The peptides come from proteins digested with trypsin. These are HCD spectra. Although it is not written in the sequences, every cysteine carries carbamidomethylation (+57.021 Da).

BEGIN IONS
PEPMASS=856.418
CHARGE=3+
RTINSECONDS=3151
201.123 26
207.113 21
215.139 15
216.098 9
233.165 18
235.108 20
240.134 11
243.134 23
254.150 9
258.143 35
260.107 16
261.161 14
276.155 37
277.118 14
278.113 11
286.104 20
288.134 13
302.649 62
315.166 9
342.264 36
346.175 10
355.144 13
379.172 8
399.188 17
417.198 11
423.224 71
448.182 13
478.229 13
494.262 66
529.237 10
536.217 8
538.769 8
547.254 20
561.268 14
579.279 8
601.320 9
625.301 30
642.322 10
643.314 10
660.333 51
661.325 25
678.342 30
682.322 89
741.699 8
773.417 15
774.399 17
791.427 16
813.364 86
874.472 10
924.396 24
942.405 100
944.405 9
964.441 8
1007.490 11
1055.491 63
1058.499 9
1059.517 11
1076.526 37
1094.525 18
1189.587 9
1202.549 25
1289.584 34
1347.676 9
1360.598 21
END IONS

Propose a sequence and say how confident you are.
1. LSYNTVLTDSLASFLEMGMAFEK 99%

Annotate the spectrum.
mz,ion
201.123,b2
207.113,int. SF-CO
215.139,int. LT
216.098,int. NT
233.165,int. FL-CO
235.108,int. SF
243.134,int. LE
258.143,y2-H2O
260.107,int. GMA
261.161,int. FL
276.155,y2
277.118,int. FE
278.113,int. YN
315.166,int. NTV
346.175,b3-H2O
417.198,int. LTDS
423.224,y3
478.229,b4
494.262,y4
561.268,b5-H2O
579.279,b5
625.301,y5
660.333,b6-H2O
661.325,b6-NH3
678.342,b6
682.322,y6
773.417,b7-H2O
774.399,b7-NH3
791.427,b7
813.364,y7
874.472,b8-H2O
924.396,y8-H2O
942.405,y8
1007.490,b9
1055.491,y9
1076.526,b10-H2O
1094.525,b10
1202.549,y10
1289.584,y11
1347.676,b13-H2O

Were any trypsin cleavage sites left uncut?
No site was missed.

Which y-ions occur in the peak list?
y2, y3, y4, y5, y6, y7, y8, y9, y10 and y11.

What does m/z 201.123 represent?
The peak at m/z 201.123 is b2: the first 2 residues (LS), charge 1+.

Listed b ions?
b2, b4, b5, b6, b7, b9 and b10.